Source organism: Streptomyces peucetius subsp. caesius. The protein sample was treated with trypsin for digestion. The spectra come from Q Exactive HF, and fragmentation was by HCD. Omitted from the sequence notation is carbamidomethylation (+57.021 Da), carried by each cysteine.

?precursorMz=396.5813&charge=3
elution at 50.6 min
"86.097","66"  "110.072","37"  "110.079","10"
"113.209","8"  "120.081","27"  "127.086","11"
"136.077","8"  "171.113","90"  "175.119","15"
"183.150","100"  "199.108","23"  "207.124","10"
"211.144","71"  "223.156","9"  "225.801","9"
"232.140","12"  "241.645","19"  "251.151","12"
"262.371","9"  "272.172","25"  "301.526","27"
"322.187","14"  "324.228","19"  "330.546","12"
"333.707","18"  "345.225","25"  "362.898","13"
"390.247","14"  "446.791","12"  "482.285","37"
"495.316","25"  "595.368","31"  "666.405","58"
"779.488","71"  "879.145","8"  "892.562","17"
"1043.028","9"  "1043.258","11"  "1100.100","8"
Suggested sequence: TPPLLALHLGR (0.99)
Modified residues: none; Chemical formula: C55H94N16O13; Theoretical neutral mass: 1186.7186 Da; Explained intensity: 80%; Backbone bonds with an ion: 10 of 10; From protein: Daunorubicin-doxorubicin polyketide synthase (dpsF, Q54811); Species: Streptomyces peucetius; Order not shown by the fragments: none
Explained peaks:
183.150,int PL-CO
171.113,a2+
211.144,int PL
779.488,y7+
86.097,Imm-L/I
666.405,y6+
482.285,y4+
110.072,Imm-H
595.368,y5+
345.225,y3+
495.316,y9++
199.108,b2+
241.645,y4++
324.228,int PLL
333.707,y6++
175.119,y1+
390.247,y7++
322.187,int ALH
362.898,y10+++
446.791,y8++
232.140,y2+
330.546,y9+++
251.151,int LH
223.156,int LH-CO